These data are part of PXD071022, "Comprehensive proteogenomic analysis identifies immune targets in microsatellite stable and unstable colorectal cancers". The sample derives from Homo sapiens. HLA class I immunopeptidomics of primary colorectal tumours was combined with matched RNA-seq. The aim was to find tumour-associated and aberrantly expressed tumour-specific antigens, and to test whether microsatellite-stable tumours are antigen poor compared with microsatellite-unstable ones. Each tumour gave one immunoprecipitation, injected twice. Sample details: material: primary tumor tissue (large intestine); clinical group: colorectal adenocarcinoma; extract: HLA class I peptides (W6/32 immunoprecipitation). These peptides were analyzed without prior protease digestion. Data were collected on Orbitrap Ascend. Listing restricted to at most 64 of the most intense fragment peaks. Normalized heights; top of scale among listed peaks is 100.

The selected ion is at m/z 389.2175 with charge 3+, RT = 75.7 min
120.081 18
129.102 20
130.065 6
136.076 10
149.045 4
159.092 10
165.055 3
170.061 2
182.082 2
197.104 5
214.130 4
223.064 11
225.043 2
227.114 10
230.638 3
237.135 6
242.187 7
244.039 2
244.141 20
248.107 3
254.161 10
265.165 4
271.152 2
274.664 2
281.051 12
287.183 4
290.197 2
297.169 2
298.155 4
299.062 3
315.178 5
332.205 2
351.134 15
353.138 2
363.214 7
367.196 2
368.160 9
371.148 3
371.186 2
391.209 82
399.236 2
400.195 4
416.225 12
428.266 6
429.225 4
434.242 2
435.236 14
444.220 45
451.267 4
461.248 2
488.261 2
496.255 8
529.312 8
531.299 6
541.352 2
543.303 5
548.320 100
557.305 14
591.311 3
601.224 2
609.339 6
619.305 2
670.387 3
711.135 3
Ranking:
1. GRTEILKWY, 99%
Calculated mass: 1164.6291 Da; Intensity explained: 27%; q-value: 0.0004; Source protein: ATP-dependent zinc metalloprotease YME1L1 (YME1L1, Q96TA2); Protein positions: 511-519; Observed mass: 1164.631 Da; Order not fixed by the main ion series: G1-R2
Assignments: b4 = 444.220, b5 = 557.305, a4 = 416.225, Imm-Y = 136.076, Imm-W = 159.092, y2 = 368.160, y3 = 496.255, a5 = 529.312, int. LKW = 428.266, y4 = 609.339, b2-NH3 = 197.104, b3 = 315.178, b2 = 214.130, a3 = 287.183, b3-NH3 = 298.155, b6 = 670.387, b3-H2O = 297.169, y1 = 182.082, int. ILKW = 541.352
Probable co-eluting peptide: SRFPMPRYI, charge 3, m/z 389.54; its peaks: b2 = 244.141, b3 = 391.209, y3 = 451.267, b4 = 488.261, y4 = 548.320, b5 = 619.305